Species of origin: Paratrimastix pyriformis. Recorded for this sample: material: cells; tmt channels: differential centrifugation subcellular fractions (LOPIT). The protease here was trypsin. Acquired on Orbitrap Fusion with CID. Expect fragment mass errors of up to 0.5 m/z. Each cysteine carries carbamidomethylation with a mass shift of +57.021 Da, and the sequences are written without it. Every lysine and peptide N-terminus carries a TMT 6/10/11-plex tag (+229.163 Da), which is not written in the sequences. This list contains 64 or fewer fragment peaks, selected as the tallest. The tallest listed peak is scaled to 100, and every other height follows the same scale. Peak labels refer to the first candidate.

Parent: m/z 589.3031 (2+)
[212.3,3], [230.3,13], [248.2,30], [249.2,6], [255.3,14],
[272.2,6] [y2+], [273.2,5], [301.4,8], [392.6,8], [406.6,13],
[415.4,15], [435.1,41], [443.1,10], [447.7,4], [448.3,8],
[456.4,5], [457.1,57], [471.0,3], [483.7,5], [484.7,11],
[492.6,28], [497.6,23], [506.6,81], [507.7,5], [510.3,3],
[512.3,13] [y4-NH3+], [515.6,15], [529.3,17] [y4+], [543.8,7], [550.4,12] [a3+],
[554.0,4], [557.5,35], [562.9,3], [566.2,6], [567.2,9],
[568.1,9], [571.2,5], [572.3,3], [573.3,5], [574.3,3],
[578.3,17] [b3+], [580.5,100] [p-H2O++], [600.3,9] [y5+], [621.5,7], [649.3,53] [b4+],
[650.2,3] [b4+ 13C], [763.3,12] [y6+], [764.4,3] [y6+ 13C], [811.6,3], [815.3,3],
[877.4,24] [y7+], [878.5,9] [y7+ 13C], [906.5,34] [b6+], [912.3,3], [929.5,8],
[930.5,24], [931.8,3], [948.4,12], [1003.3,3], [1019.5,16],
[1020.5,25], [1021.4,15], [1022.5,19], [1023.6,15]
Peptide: ANYAPCPR (confident, 99%)
Modified residues: only the fixed ones
Molecular formula: C48[13C]4H81N14[15N]O14S
Monoisotopic mass: 1176.5913 Da
Bond coverage: 5 of 7
Taxon: Paratrimastix pyriformis
Precursor neutral mass: 1176.592 Da